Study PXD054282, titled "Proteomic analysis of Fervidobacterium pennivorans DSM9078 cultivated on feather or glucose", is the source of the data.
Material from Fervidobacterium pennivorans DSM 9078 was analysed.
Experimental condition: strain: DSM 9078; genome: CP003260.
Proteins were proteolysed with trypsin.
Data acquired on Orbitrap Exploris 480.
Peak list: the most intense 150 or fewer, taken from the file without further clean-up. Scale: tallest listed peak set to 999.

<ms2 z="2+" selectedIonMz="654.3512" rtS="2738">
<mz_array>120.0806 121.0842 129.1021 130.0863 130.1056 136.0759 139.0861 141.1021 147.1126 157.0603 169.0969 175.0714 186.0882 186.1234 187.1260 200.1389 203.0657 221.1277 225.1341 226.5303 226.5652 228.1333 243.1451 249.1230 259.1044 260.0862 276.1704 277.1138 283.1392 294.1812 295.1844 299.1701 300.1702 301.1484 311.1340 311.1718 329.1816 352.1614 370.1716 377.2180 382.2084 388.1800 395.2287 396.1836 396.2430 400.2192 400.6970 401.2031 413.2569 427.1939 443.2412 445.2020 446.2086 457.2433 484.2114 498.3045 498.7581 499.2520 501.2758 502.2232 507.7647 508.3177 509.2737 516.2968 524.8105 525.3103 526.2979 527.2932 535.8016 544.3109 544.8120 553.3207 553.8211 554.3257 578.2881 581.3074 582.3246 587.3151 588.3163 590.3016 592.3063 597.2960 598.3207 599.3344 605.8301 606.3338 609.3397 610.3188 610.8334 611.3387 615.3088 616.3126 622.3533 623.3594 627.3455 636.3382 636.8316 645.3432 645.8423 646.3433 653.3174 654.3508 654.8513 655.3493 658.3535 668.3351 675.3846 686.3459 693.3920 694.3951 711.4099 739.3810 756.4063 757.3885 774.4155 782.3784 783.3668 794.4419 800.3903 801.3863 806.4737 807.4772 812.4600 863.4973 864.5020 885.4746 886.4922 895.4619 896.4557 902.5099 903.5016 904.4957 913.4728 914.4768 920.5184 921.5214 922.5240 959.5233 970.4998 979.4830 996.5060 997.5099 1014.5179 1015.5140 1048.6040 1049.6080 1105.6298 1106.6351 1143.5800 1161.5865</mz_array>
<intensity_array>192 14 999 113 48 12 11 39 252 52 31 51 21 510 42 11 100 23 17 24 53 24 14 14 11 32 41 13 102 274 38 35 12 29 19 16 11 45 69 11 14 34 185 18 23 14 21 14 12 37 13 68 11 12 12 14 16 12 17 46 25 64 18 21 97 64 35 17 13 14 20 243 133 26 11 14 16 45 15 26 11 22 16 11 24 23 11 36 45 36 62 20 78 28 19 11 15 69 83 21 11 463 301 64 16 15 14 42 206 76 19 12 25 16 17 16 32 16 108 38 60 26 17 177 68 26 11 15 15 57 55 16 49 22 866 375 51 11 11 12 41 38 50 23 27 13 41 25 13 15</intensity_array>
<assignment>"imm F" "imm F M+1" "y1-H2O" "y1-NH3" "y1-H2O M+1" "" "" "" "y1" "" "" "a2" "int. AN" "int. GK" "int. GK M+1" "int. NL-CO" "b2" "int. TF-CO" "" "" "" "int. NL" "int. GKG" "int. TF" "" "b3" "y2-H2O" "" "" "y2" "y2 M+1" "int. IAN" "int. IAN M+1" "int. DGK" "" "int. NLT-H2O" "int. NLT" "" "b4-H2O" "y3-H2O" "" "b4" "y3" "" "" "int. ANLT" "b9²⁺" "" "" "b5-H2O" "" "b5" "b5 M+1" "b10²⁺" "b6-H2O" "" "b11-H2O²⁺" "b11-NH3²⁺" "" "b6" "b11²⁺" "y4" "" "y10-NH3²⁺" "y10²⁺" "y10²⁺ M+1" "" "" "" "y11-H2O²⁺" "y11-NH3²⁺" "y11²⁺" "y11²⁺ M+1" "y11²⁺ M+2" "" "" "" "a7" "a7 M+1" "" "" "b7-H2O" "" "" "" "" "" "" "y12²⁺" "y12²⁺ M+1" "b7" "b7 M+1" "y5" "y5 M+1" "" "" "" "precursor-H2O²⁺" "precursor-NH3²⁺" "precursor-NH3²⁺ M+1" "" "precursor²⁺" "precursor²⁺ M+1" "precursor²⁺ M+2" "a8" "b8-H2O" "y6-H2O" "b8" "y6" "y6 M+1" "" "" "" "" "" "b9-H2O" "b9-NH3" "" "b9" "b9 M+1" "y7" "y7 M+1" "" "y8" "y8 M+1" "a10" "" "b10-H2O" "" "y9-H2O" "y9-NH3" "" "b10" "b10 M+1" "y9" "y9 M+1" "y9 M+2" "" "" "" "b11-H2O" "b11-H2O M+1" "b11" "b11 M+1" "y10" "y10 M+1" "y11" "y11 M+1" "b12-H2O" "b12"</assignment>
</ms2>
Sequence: SDGKGGIANLTFK
How sure: high, 99%
Chemical formula: C57H94N16O19 | Monoisotopic mass: 1306.6881 Da | Mass error: -0.2 ppm | Explained intensity: 88% | Bonds covered: 12 of 12 | Measured neutral mass: 1306.688 Da | Residues whose order the peaks leave open: none